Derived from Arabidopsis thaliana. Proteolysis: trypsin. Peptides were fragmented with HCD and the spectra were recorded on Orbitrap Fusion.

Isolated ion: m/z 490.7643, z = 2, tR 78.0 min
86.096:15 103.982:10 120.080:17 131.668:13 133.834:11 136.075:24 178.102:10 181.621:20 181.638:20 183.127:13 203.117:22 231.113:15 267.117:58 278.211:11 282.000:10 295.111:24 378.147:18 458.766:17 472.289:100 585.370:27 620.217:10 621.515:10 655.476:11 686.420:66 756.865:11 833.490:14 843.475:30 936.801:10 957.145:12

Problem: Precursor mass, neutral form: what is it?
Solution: The m/z less the proton mass (1.00728), all multiplied by 2, is 979.514 Da.

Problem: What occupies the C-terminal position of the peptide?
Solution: Arginine, i.e. R.

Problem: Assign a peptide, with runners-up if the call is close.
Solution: M[+15.9949]FTIPSLR (very strong, 99%)

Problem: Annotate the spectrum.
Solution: imm L/I (86.096), imm F (120.080), b2-CH4SO (231.113), a2 (267.117), b2 (295.111), b3-H2O (378.147), p-CH4SO++ (458.766), y4 (472.289), y5 (585.370), y6 (686.420), y7 (833.490)